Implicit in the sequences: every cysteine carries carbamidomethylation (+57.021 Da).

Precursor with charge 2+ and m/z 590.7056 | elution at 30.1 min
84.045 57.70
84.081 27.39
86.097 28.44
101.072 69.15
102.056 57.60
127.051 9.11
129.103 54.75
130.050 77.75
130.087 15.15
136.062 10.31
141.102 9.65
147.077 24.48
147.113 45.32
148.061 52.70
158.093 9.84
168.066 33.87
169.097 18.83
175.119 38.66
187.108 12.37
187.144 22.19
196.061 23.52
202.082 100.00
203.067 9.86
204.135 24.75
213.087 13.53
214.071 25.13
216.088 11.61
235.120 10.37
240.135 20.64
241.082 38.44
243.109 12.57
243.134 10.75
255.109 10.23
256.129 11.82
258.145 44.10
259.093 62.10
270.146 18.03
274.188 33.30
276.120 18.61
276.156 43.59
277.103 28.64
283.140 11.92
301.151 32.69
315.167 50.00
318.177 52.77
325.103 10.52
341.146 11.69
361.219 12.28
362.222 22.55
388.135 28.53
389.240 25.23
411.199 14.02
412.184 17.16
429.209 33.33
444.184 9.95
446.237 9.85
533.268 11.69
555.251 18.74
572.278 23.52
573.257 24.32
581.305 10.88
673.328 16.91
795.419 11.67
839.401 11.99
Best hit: EEEEEEEEE
Confidence: 0.95
Modifications: none; Precursor error: +2.3 ppm; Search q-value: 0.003; Peptide ends: one end was not made by the enzyme
Explained peaks: {"130.05": "y1-H2O", "259.09": "b2", "84.05": "imm(E-H2O)", "102.06": "a1", "148.06": "y1", "241.08": "b2-H2O", "277.10": "y2", "388.14": "b3"}

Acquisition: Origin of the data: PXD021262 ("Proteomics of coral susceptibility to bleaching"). Experimental condition: organism: Montipora capitata; material: coral tissue and skeletal matrix. Protein digestion was performed with trypsin. Measured on Q Exactive (HCD).